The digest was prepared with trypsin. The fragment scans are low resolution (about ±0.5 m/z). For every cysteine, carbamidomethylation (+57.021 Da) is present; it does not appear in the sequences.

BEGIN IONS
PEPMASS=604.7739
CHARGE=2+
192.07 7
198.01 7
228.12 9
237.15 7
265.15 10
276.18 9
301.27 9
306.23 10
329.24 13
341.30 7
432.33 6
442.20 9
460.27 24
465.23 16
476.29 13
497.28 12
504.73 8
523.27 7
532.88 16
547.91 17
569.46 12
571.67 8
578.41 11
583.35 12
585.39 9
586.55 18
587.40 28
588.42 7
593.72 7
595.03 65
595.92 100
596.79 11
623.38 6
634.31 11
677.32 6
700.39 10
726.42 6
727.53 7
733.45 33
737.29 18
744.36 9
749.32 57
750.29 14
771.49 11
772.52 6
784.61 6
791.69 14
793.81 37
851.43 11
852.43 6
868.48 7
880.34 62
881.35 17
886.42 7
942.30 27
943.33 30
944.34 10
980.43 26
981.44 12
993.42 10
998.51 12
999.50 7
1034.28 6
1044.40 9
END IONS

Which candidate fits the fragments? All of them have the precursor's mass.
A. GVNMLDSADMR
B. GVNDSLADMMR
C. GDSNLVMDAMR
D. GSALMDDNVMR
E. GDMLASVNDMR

Which one? D, GSALMDDNVMR. In terms of matched b and y ions, the counts are 2 for A, 5 for B, 4 for C, 10 for D and 3 for E.

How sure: near certain, 99%
Peak identities:
ion	m/z
b3-H2O+	198.01
a4+	301.27
y2+	306.23
b4+	329.24
b5-H2O+	442.20
b5+	460.27
y8++	497.28
y9++	532.88
parent-H2O++	595.92
y5+	634.31
y6+	749.32
y6+ iso1	750.29
y7+	880.34
y7+ iso1	881.35
b9-NH3+	886.42
y8+	993.42
b10+	1034.28